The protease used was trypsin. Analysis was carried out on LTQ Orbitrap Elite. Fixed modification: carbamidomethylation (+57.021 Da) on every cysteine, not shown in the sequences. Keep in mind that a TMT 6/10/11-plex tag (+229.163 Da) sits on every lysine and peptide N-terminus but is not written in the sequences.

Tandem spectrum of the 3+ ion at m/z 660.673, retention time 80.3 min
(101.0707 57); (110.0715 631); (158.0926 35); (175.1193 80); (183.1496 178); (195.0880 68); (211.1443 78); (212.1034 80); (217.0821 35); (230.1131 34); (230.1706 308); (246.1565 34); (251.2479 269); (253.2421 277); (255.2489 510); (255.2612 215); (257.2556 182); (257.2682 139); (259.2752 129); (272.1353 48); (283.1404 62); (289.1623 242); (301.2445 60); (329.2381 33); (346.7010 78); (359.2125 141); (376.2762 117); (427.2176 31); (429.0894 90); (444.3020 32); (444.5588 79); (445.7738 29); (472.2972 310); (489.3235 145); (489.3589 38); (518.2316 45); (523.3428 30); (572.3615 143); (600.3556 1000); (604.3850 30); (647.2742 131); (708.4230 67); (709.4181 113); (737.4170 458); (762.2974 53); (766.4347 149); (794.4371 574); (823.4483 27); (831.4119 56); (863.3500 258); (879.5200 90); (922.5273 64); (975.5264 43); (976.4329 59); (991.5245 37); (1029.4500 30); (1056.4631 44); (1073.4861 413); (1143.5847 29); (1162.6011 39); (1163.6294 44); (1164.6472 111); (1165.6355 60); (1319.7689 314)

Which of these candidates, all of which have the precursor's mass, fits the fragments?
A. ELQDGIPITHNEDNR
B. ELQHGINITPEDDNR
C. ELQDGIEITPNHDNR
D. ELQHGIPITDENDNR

D: ELQHGIPITDENDNR. b and y ion matches: 6 for A, 8 for B, 5 for C and 13 for D.

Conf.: 99%
Assigned peaks:
mz,ion
175.1193,y1
289.1623,y2
518.2316,y4
647.2742,y5
762.2974,y6
863.3500,y7
976.4329,y8
1073.4861,y9
359.2125,b1
472.2972,b2
600.3556,b3
737.4170,b4
794.4371,b5
158.0926,y1-NH3
272.1353,y2-NH3
1056.4631,y9-NH3
444.3020,a2
572.3615,a3
709.4181,a4
183.1496,internal IP-CO
195.0880,internal HG
211.1443,internal IP
217.0821,internal TD
427.2176,internal PITD
101.0707,immonium Q
110.0715,immonium H
230.1706,intact tag